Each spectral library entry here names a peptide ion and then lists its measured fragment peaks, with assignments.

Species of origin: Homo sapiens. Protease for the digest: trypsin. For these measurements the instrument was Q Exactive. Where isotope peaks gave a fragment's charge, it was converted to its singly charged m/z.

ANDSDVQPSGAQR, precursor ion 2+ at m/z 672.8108
170.612 2
175.118 6 y1
186.087 5 b2
194.634 2
244.165 5
247.113 2
275.171 4
299.101 3
300.155 3
301.114 6 b3
432.134 3 int(NDSD)
484.125 3
485.160 4 b5-18
503.175 6 b5
541.109 3
615.319 100 y6
651.045 3
682.458 3
725.366 3 y7-18
726.355 4 y7-17
743.378 30 y7
803.567 3
842.445 19 y8
957.468 4 y9
1148.101 3
1159.533 4 y11
1161.532 4
1252.718 3
1359.414 3
Chance of being right: 99%

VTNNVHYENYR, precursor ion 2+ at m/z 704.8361
169.096 6
175.118 11 y1
186.122 5
200.137 4
201.122 5 b2
226.117 11
240.133 6
244.129 4
269.160 4
297.154 17 b3-18
315.165 3 b3
372.090 5
379.364 3
429.206 5 b4
441.198 11 y6(2+)
444.211 4
452.223 4 y3
454.226 3
508.140 3
528.283 12 b5
547.286 5
566.260 3
581.274 9 y4
601.351 12
646.784 4 y10-17(2+)
647.293 28
655.301 17 y10(2+)
657.267 3
675.671 3
701.219 5
708.402 100
744.324 27 y5
854.444 42
864.369 4 y6-17
881.384 63 y6
980.449 10 y7
1093.568 42
1208.539 10 y9
1390.643 22
1409.638 49
Chance of being right: 99%

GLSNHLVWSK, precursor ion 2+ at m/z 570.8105
143.118 18 a2
147.112 16 y1
159.076 9
159.091 10 immonium W
170.060 21
171.112 8 b2
175.119 12
229.153 19
230.113 6
234.144 18 y2
242.149 7
246.156 15
258.107 7
265.118 17
293.112 11
326.171 8
330.202 6
343.197 10
420.223 15 y3
422.155 6
481.251 7
503.255 13
519.290 8 y4
560.279 100
622.328 10 b6
632.376 7 y5
639.339 13
659.351 13
721.398 16 b7
768.375 12
769.400 7
822.413 11
846.471 14
860.508 7
881.450 19
883.475 6 y7
907.474 6 b8
970.510 29 y8
1094.514 7
1140.618 58 parent
Chance of being right: 99%

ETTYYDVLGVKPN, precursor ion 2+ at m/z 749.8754
159.076 8
159.091 16
185.091 17
187.070 16
195.076 22
203.101 8 a2
213.086 38 b2-18
226.154 10 int(KP)
230.113 88 y2
231.096 8 b2
237.124 30 int(TY-28)
240.134 16
244.165 20
265.118 18 int(TY)
268.126 8
270.179 9 int(VLG)
296.123 21
301.187 10
314.133 60 b3-18
332.145 8 b3
341.181 7 y3-17
358.207 100 y3
385.208 16 int(DVLG)
442.163 19 int(YYD)
449.202 23
457.278 16 y4
459.188 16
477.196 43 b4-18
514.297 65 y5
627.380 56 y6
636.338 9
640.264 9 b5-18
647.345 15
726.454 24 y7
755.288 10 b6-18
841.477 74 y8
1004.541 72 y9
1091.492 8
1167.586 16
1269.649 9
Chance of being right: 99%